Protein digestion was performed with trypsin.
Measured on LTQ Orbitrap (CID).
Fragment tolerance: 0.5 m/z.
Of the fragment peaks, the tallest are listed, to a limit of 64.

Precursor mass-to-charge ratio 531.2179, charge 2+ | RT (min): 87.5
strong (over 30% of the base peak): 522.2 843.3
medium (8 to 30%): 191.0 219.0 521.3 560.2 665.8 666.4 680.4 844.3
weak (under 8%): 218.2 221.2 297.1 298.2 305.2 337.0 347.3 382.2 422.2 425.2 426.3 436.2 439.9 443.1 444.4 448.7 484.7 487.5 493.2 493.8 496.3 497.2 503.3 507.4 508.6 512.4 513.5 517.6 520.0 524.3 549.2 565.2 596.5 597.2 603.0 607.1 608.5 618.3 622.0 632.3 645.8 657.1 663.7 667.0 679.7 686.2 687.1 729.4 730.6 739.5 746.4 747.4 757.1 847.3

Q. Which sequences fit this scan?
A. SMYDEMSAK (99%)

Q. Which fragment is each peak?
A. a2 (191.0), y2 (218.2), b2 (219.0), y3 (305.2), b3 (382.2), y4 (436.2), parent-H2O(2+) (522.2), y5 (565.2), y6 (680.4), y7 (843.3)